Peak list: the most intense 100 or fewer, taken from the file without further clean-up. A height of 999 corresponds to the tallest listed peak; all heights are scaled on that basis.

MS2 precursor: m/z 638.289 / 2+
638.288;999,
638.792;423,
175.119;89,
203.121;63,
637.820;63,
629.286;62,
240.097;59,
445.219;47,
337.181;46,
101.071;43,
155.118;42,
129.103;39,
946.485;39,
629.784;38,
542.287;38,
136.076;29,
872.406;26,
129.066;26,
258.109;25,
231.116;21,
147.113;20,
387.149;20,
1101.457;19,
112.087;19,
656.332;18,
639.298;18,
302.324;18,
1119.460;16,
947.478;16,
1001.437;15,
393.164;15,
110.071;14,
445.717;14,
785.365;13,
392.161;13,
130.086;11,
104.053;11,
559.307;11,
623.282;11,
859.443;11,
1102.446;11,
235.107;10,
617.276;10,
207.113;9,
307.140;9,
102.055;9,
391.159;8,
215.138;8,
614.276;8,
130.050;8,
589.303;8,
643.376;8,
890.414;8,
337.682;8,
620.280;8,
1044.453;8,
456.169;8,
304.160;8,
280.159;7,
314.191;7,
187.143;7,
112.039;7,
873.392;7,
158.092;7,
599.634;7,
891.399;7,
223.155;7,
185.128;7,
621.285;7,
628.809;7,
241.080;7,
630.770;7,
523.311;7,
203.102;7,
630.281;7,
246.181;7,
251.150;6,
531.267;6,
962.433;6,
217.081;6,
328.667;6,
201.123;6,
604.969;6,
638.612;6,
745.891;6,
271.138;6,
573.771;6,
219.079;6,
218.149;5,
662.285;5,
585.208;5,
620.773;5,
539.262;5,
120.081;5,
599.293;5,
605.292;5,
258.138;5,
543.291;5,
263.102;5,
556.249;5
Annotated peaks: y1 +R 175.119 | y4 +PMR 559.307 | y5^2 +N 337.181 | y7^2 +SE 445.219 | y9^2 +QE 573.771 | b1 +[Acetyl]-S 130.050 | b2 +Q 258.109 | b3 +E 387.149 | b9 1101.457 | y1-17 158.092 | y2-17 314.191 | y4-17 542.287 | y5-17 656.332 | y5-17^2 328.667 | y6-17 785.365 | y7-17 872.406 | y8-17 1001.437 | b2-18 240.097 | b2-17 241.080 | b4-18 456.169 | b5-18 585.208 | a1 102.055 | precursor-18^2 629.286 | precursor^2 638.288 | int(ES) 217.081 | immonium Q 101.071 | immonium M 104.053 | immonium R-17 112.087 | y5^2 M+1 337.682 | y7^2 M+1 445.717 | y4-17 M+1 543.291 | precursor-18^2 M+1 629.784 | precursor-18^2 M+2 630.281 | precursor^2 M+1 638.792 | precursor^2 M+2 639.298
Match: [Acetyl]-SQESENPMRR
Confidence: 0.99
Mods: acetylation on the N-terminus
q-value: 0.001
Measured neutral mass: 1274.563 Da
Stretches of unproven order: S4-E5, P7-R9

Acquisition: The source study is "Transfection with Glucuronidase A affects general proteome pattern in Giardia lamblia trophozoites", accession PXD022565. Sample source (organism): Giardia duodenalis assemblage B. The protease used was trypsin. Instrument = Q Exactive HF; fragmentation = HCD.